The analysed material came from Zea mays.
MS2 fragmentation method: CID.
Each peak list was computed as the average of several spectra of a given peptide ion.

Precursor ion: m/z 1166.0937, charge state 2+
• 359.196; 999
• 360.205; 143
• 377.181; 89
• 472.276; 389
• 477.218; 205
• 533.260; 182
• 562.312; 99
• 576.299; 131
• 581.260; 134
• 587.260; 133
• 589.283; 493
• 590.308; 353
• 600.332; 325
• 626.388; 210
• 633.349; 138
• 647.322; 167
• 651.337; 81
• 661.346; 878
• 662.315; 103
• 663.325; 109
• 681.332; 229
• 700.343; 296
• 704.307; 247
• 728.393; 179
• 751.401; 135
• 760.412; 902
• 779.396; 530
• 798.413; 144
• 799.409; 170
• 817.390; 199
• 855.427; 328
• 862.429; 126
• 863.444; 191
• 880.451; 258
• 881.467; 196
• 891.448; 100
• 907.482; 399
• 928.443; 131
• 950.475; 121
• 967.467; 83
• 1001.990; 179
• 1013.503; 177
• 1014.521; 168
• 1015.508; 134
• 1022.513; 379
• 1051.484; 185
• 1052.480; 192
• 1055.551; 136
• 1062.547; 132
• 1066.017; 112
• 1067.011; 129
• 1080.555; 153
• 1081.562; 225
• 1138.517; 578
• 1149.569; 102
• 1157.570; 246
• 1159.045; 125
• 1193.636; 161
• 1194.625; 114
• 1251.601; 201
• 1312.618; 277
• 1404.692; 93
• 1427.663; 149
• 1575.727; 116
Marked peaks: y3 359.196; y4 472.276; y5 600.332; y6 728.393; y7 891.448; y8 1051.484; y9 1138.517; y10 1251.601; y16 2+ 928.443; y17 2+ 1001.990; y19 2+ 1066.017; b6 533.260; b8 779.396; b9 880.451; b10 967.467; b11 1080.555; b12 1193.636; y14-H2O 2+ 817.390; b7-H2O 662.315; b9-H2O 862.429; b11-H2O 1062.547; a8 751.401; prec-NH3 2+ 1157.570; int(TGAF) 377.181; y3 M+1 360.205; b9 M+1 881.467; y8 M+1 1052.480; b12 M+1 1194.625
Call: VTGAFGFVTSLISC(+57.02)YQQLPSR
ID confidence: very high
Theoretical neutral mass: 2330.1729 Da | Explained intensity: 43% | Cleavages seen: 15 of 20 | Residues the ladder does not order: V1-T2, G3-A4, F7-V8, P19-R21